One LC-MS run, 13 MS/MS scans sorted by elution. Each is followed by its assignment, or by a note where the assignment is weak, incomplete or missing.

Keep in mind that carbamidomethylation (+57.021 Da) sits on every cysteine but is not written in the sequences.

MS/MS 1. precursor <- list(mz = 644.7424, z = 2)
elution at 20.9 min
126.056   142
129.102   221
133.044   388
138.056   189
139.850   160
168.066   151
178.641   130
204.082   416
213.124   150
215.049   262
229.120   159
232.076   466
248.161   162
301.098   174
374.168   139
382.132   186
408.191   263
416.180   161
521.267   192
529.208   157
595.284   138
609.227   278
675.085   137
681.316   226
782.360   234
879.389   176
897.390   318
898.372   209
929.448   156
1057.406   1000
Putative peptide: ACCDTCLCTK
Match probability: 99%
Competing matches: none close
Calculated monoisotopic mass: 1287.4716 Da; Precursor neutral mass: 1287.470 Da; Specificity: one end was not made by the enzyme
Peaks accounted for: 248.161 = y2 +TK, 408.191 = y3 +C, 521.267 = y4 +L, 681.316 = y5 +C, 782.360 = y6 +T, 897.390 = y7 +D, 1057.406 = y8 +C, 529.208 = y8++, 609.227 = y9++ +C, 232.076 = b2 +AC, 129.102 = y1-H2O, 204.082 = a2, 133.044 = C(cam) immonium

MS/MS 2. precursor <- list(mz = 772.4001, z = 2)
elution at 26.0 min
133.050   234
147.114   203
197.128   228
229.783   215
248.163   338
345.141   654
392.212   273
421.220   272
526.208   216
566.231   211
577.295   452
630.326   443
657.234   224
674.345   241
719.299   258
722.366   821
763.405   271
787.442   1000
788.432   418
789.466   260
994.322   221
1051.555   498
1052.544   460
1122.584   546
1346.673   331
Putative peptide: VPSHATYPIGQGSTK with an M+1 precursor
Match probability: 99%
Competing matches: none close
Calculated monoisotopic mass: 1541.7838 Da; Protein match: Endo-chitosanase C (csnC, Q2U5P1); Protein's organism: Aspergillus oryzae; Precursor neutral mass: 1542.786 Da (M+1 peak)
Peaks accounted for: 147.114 = y1 +K, 248.163 = y2 +T, 392.212 = y4 +GS, 577.295 = y6 +GQ, 787.442 = y8 +PI, 1051.555 = y10 +TY, 1122.584 = y11 +A, 630.326 = y12++ +H, 1346.673 = y13 +S, 722.366 = y14++ +P, 197.128 = b2 +VP, 421.220 = b4 +SH

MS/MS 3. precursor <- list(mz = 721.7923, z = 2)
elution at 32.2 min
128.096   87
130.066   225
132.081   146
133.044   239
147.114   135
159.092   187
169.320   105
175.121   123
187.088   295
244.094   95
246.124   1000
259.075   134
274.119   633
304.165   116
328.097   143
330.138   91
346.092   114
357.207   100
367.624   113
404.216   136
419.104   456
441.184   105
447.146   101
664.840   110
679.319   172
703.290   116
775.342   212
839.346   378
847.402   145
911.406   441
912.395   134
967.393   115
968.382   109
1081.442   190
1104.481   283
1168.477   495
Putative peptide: SWSNQCDLM(ox)ER with an M+1 precursor
Match probability: 99%
Competing matches: none close
Calculated monoisotopic mass: 1440.5762 Da; Protein match: Alpha-mannosidase (AO090005001458, Q2UPY6); Protein's organism: Aspergillus oryzae; Precursor neutral mass: 1441.570 Da (M+1 peak)
Peaks accounted for: 175.121 = y1 +R, 304.165 = y2 +E, 679.319 = y5 +DLM(ox), 839.346 = y6 +C, 967.393 = y7 +Q, 1081.442 = y8 +N, 1168.477 = y9 +S, 274.119 = b2 +SW, 775.342 = y6-CH4SO, 1104.481 = y9-CH4SO, 246.124 = a2, 133.044 = C(cam) immonium, 159.092 = W immonium

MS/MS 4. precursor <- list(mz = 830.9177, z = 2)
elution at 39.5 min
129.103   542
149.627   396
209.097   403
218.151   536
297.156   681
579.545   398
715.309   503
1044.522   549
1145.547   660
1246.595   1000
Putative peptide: VGGTVTTGNHFNAWAK with an M+1 precursor
Match probability: 60%
Competing matches: something else (40%)
Precursor neutral mass: 1659.821 Da (M+1 peak)
Peaks accounted for: 218.151 = y2 +AK, 1145.547 = y10, 1246.595 = y11 +T, 297.156 = b4-H2O, 129.103 = a2

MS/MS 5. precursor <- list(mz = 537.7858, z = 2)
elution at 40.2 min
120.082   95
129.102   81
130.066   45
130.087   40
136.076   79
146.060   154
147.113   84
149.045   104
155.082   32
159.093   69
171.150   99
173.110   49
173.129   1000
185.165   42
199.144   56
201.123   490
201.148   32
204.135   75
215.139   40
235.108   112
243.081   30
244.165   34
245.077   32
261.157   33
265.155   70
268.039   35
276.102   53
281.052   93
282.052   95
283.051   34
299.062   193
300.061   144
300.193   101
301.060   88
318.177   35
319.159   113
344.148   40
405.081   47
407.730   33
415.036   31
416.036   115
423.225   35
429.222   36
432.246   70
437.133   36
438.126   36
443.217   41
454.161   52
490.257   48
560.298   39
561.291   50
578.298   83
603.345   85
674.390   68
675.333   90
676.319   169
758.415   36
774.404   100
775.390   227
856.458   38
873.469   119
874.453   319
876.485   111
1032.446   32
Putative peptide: SIVVDEIN(deam)GK
Match probability: 95%
Competing matches: none close
Calculated monoisotopic mass: 1073.5605 Da; Protein match: DNA, SC005 (AO090005000327, Q2USR1); Protein's organism: Aspergillus oryzae; Precursor neutral mass: 1073.557 Da
Peaks accounted for: 147.113 = y1 +K, 204.135 = y2 +G, 319.159 = y3 +N(deam), 432.246 = y4 +I, 561.291 = y5 +E, 676.319 = y6 +D, 775.390 = y7 +V, 874.453 = y8 +V, 201.123 = b2 +SI, 300.193 = b3 +V, 129.102 = y1-H2O, 130.087 = y1-NH3, 429.222 = y8-NH3++, 173.129 = a2, 171.150 = internal VV-CO, 199.144 = internal VV, 245.077 = internal DE, 344.148 = internal VDE, 443.217 = internal VVDE

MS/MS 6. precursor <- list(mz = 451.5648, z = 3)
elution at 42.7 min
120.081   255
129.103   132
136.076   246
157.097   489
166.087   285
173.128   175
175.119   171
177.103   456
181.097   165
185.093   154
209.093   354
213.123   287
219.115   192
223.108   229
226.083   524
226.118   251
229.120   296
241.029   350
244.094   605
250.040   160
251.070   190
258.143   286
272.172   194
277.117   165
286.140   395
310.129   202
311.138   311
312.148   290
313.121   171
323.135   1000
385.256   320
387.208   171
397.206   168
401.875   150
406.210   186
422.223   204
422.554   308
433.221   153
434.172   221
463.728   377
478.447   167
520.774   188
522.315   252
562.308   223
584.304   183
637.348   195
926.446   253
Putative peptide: SPQLSAMDHIPR with an M+1 precursor
Match probability: 99%
Competing matches: none close
Calculated monoisotopic mass: 1350.6714 Da; Protein match: alpha-glucosidase (AO090026000111, Q2UFQ9); Protein's organism: Aspergillus oryzae; Precursor neutral mass: 1351.673 Da (M+1 peak)
Peaks accounted for: 175.119 = y1 +R, 272.172 = y2 +P, 385.256 = y3 +I, 522.315 = y4 +H, 637.348 = y5 +D, 926.446 = y8 +SAM, 463.728 = y8++, 422.223 = y11+++ +PQL, 185.093 = b2 +SP, 584.304 = b6, 157.097 = a2, 422.554 = y11+++ M+1

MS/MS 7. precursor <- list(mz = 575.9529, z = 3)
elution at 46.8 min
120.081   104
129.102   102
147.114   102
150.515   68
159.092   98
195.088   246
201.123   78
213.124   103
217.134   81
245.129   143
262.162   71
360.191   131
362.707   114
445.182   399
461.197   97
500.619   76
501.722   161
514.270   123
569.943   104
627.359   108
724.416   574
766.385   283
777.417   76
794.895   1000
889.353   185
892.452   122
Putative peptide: HGGPNFEQLPINQPR + a sodium ion in place of a proton (+21.982 Da) (site open)
Match probability: 40%
Competing matches: something else (60%)
Precursor neutral mass: 1724.837 Da
Peaks accounted for: 514.270 = y4, 627.359 = y5 +I, 724.416 = y6 +P, 362.707 = y6++, 766.385 = y13++, 794.895 = y14++ +G, 195.088 = b2 +HG, 889.353 = b8, 445.182 = b8++, 501.722 = b9++ +L, 569.943 = prec-H2O+++, 120.081 = F immonium

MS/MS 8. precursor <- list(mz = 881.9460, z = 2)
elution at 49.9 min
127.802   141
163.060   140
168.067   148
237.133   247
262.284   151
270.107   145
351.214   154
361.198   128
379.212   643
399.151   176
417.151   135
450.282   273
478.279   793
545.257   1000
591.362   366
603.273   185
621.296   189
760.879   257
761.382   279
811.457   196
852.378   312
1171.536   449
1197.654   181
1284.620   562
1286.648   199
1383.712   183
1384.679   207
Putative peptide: AGIHVIGYVGSYPGDEK with an M+1 precursor
Match probability: 90%
Competing matches: none close
Calculated monoisotopic mass: 1760.8733 Da; Protein match: DNA, SC111 (AO090701000749, Q2U7Q2); Protein's organism: Aspergillus oryzae; Precursor neutral mass: 1761.877 Da (M+1 peak)
Peaks accounted for: 545.257 = y5, 852.378 = y8 +GSY, 1171.536 = y11 +GYV, 1284.620 = y12 +I, 760.879 = y14++ +HV, 379.212 = b4, 478.279 = b5 +V, 591.362 = b6 +I, 811.457 = b8 +GY, 361.198 = b4-H2O, 351.214 = a4, 399.151 = internal PGDE, 761.382 = y14++ M+1

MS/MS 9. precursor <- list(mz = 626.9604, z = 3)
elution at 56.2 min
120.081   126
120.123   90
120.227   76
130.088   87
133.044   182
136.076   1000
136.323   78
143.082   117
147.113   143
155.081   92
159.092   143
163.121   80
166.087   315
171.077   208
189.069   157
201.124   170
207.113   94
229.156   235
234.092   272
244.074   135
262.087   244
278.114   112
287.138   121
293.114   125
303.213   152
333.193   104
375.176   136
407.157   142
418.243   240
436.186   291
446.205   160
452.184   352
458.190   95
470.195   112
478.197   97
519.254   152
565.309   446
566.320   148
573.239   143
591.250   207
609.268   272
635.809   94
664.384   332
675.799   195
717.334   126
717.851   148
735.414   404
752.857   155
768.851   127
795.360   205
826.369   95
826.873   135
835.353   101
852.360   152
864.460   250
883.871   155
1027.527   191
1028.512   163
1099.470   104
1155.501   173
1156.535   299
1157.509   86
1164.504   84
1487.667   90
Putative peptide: CTIAYNEYEAVFN(deam)RK
Match probability: 99%
Competing matches: none close
Calculated monoisotopic mass: 1877.8618 Da; Protein match: DNA, SC005 (AO090005000386, Q2USK9); Protein's organism: Aspergillus oryzae; Precursor neutral mass: 1877.859 Da
Peaks accounted for: 147.113 = y1 +K, 303.213 = y2 +R, 418.243 = y3 +N(deam), 565.309 = y4 +F, 664.384 = y5 +V, 735.414 = y6 +A, 864.460 = y7 +E, 1027.527 = y8 +Y, 635.809 = y10++ +NE, 717.334 = y11++ +Y, 752.857 = y12++ +A, 262.087 = b2 +CT, 375.176 = b3 +I, 446.205 = b4 +A, 609.268 = b5 +Y, 852.360 = b7 +NE, 130.088 = y1-NH3, 1487.667 = y12-NH3, 244.074 = b2-H2O, 591.250 = b5-H2O, 133.044 = a1, 234.092 = a2, 278.114 = internal YN, 293.114 = internal EY, 407.157 = internal YNE, 478.197 = internal AYNE, 120.081 = F immonium, 136.076 = Y immonium

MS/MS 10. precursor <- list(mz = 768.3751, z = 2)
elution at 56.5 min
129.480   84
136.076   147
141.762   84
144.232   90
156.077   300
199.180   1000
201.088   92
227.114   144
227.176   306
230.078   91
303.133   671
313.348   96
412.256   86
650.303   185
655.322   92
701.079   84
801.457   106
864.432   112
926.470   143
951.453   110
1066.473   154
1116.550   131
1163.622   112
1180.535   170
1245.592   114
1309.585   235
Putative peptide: LIENDSTLYM(ox)LAH
Match probability: 99%
Competing matches: none close
Calculated monoisotopic mass: 1534.7337 Da; Protein match: DNA, SC102 (AO090102000327, Q2UAM5); Protein's organism: Aspergillus oryzae; Precursor neutral mass: 1534.736 Da; Specificity: one end was not made by the enzyme
Peaks accounted for: 156.077 = y1 +H, 227.114 = y2 +A, 650.303 = y5 +YM(ox)L, 864.432 = y7 +TL, 951.453 = y8 +S, 1066.473 = y9 +D, 1180.535 = y10 +N, 1309.585 = y11 +E, 227.176 = b2 +LI, 199.180 = a2, 230.078 = internal ND, 136.076 = Y immonium

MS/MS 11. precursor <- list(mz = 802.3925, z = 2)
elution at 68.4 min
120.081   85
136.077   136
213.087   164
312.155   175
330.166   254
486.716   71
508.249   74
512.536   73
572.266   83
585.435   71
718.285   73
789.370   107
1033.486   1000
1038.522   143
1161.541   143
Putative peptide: ETVLQPFSEFHNR
Match probability: 90%
Competing matches: none close
Calculated monoisotopic mass: 1602.7791 Da; Protein match: Leucine aminopeptidase A (lapA, Q2U1F3); Protein's organism: Aspergillus oryzae; Precursor neutral mass: 1602.770 Da; Specificity: one end was not made by the enzyme
Peaks accounted for: 789.370 = y6, 1033.486 = y8 +PF, 1161.541 = y9 +Q, 330.166 = b3 +ETV, 508.249 = y8-H2O++, 572.266 = y9-H2O++, 213.087 = b2-H2O, 312.155 = b3-H2O, 120.081 = F immonium

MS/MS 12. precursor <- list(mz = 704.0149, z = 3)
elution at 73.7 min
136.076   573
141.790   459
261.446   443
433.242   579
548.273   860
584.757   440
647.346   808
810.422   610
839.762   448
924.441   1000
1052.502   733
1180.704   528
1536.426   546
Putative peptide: IGGDATLESTIQNYVDSQAK
Match probability: 90%
Competing matches: none close
Calculated monoisotopic mass: 2109.0226 Da; Protein match: glucan 1,4-alpha-glucosidase (AO090003000321, Q2ULP9); Protein's organism: Aspergillus oryzae; Precursor neutral mass: 2109.023 Da; Specificity: one end was not made by the enzyme
Peaks accounted for: 433.242 = y4, 548.273 = y5 +D, 647.346 = y6 +V, 924.441 = y8 +NY, 1052.502 = y9 +Q, 136.076 = Y immonium

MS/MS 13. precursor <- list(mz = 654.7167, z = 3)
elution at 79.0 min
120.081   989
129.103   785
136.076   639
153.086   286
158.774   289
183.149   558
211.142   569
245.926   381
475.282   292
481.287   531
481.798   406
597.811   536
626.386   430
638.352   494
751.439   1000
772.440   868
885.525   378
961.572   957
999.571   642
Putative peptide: AGKPTLGFLNPLLYSGALK with an M+2 precursor
Match probability: 90%
Competing matches: none close
Calculated monoisotopic mass: 1959.1193 Da; Protein match: tripeptidyl-peptidase II (AO090166000084, Q2U9N2); Protein's organism: Aspergillus oryzae; Precursor neutral mass: 1961.128 Da (M+2 peak)
Peaks accounted for: 475.282 = y5, 638.352 = y6 +Y, 751.439 = y7 +L, 961.572 = y9 +PL, 481.287 = y9++, 772.440 = b8, 885.525 = b9 +L, 999.571 = b10 +N, 129.103 = y1-H2O, 120.081 = F immonium, 136.076 = Y immonium

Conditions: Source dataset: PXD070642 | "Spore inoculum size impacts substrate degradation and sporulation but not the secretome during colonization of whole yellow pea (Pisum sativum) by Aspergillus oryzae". Organisms in this study: Lathyrus oleraceus and Aspergillus oryzae RIB40. The sample: material: aqueous extract of colonized pea; time: 7 days; medium: whole yellow pea (solid-state fermentation). The digestion used trypsin. Acquisition was done on Orbitrap Exploris 480.